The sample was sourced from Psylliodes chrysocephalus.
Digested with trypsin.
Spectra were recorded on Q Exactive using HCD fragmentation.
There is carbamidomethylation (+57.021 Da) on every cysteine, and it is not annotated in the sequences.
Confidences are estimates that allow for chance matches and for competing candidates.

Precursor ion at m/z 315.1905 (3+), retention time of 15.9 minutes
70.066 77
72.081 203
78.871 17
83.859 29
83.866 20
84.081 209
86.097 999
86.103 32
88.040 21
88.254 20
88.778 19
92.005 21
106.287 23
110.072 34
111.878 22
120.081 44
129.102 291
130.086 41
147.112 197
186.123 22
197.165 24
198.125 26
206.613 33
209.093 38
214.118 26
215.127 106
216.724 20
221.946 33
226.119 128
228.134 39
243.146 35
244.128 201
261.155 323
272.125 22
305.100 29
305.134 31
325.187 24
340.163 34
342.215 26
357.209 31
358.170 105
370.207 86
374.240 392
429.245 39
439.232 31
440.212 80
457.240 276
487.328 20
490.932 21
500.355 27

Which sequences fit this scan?
DKNVLINK
Estimated probability: 99%

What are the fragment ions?
147.11 [y1], 261.16 [y2], 374.24 [y3], 487.33 [y4], 244.13 [b2], 358.17 [b3], 457.24 [b4], 129.10 [y1-H2O], 130.09 [y1-NH3], 243.15 [y2-H2O], 357.21 [y3-NH3], 226.12 [b2-H2O], 340.16 [b3-H2O], 439.23 [b4-H2O], 440.21 [b4-NH3], 88.04 [a1], 429.25 [a4], 186.12 [int(NV-CO)], 214.12 [int(NV)], 228.13 [int(IN)], 342.22 [int(KNV)], 72.08 [imm(V)], 84.08 [imm(K-NH3)], 86.10 [imm(L/I)]

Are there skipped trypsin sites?
1 missed, following K2.